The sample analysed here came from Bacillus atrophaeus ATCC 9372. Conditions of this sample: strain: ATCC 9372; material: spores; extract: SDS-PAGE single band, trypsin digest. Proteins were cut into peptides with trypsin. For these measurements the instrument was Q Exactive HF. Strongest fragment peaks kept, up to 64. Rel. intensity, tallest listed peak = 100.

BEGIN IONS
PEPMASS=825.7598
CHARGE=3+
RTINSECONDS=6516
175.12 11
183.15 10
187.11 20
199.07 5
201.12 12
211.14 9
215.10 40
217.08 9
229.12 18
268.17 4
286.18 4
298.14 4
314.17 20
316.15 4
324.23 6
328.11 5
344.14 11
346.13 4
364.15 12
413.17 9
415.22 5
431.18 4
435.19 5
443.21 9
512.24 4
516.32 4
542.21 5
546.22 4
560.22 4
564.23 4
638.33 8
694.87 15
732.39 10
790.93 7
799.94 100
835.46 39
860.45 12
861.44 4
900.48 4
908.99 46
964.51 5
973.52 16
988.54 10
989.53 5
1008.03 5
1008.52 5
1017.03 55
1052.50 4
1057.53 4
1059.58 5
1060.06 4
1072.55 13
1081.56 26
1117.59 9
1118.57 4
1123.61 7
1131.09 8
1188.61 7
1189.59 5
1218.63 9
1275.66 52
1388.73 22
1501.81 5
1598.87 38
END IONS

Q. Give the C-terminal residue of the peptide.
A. R = arginine.

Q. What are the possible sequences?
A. VDVESEFAPIIGTEKQSEELVR (99%)

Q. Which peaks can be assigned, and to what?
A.
m/z 175.12: y1+
m/z 516.32: y4+
m/z 732.39: y6+
m/z 860.45: y7+
m/z 988.54: y8+
m/z 1117.59: y9+
m/z 1218.63: y10+
m/z 1275.66: y11+
m/z 638.33: y11++
m/z 1388.73: y12+
m/z 694.87: y12++
m/z 1501.81: y13+
m/z 1598.87: y14+
m/z 799.94: y14++
m/z 835.46: y15++
m/z 908.99: y16++
m/z 973.52: y17++
m/z 1017.03: y18++
m/z 1081.56: y19++
m/z 1131.09: y20++
m/z 1188.61: y21++
m/z 215.10: b2+
m/z 314.17: b3+
m/z 443.21: b4+
m/z 790.93: y14-H2O++
m/z 900.48: y16-NH3++
m/z 964.51: y17-H2O++
m/z 1008.03: y18-H2O++
m/z 1008.52: y18-NH3++
m/z 1072.55: y19-H2O++
m/z 512.24: b5-H2O+
m/z 187.11: a2+
m/z 286.18: a3+
m/z 415.22: a4+
m/z 183.15: internal PI-CO
m/z 199.07: internal ES-H2O
m/z 201.12: internal VE-CO
m/z 211.14: internal PI
m/z 217.08: internal ES
m/z 229.12: internal VE
m/z 298.14: internal VES-H2O
m/z 316.15: internal VES
m/z 324.23: internal PII
m/z 344.14: internal DVE
m/z 364.15: internal SEF
m/z 431.18: internal DVES
m/z 435.19: internal SEFA

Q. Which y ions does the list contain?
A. y1, y4, y6, y7, y8, y9, y10, y11, y12, y13, y14, y15, y16, y17, y18, y19, y20 and y21.

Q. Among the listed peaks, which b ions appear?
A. b2, b3 and b4.